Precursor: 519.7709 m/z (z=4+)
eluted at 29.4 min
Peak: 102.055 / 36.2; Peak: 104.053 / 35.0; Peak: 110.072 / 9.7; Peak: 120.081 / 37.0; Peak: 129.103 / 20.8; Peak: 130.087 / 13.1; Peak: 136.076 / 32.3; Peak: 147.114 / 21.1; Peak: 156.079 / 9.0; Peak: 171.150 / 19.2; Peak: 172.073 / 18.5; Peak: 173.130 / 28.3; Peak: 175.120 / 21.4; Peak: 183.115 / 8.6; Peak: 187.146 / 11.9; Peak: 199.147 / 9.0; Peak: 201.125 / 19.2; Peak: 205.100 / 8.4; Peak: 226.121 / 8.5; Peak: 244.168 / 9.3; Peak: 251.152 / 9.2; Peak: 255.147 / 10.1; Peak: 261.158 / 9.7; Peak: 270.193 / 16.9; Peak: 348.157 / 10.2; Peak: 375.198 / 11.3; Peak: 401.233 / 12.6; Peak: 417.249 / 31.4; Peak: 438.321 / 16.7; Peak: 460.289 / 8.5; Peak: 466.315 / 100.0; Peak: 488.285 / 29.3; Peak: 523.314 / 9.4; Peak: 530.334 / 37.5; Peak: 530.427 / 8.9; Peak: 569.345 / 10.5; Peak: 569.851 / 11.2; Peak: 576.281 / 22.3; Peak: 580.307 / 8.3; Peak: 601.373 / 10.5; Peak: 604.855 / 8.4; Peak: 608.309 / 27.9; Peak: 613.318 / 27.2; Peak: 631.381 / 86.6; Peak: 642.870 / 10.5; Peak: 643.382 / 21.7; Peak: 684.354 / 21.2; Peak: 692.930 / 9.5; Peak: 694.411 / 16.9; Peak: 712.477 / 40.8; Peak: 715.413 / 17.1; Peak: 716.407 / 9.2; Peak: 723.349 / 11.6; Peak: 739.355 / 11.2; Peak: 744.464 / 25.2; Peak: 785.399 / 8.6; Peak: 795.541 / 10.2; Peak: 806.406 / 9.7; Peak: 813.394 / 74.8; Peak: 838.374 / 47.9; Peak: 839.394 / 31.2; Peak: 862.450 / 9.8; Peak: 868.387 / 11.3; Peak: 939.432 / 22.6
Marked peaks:
  147.11 y(1)
  712.48 y(6)
  523.31 y(9)++
  251.15 b(2)
  608.31 b(5)
  739.36 b(6)
  868.39 b(7)
  129.10 y(1)-H2O
  130.09 y(1)-NH3
  102.06 immonium E
  104.05 immonium M
  110.07 immonium H
  136.08 immonium Y
Assignment: LHLDEMEYTTMPQVLKK
Assignment confidence: strong, 90%
Other candidates: none in contention
Formula: C92H150N22O28S2
Calculated mass: 2075.0431 Da
Matched intensity: 21%
Backbone bonds with an ion: 7 of 16
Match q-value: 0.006
Source protein: Fructose-1,6-bisphosphate aldolase/phosphatase (fbp, A0A1M6EZI1)
Position in protein: 339-355
Observed mass: 2075.054 Da
Order not shown by the fragments: L1-H2, L3-E5, T9-M11, P12-K16
Looks chimeric with: RLMPDAEITIIER/3 at m/z 519.62, with y(1) 175.12, b(2) 270.19, b(3) 401.23, y(3) 417.25, y(4) 530.33, b(5) 613.32, y(5) 631.38, b(6) 684.35, y(6) 744.46, b(7) 813.39

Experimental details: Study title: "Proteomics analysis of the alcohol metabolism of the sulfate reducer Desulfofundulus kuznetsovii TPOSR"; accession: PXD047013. The specimen is from Desulfofundulus sp. TPOSR. The sample: strain: TPOSR (DSM 110707); genome: GCF_011393055.1; material: cells; treatment: lactate (20 mM) as electron donor; time: mid-exponential phase. Cleaved with trypsin. Instrument = Orbitrap Exploris 480; fragmentation = HCD.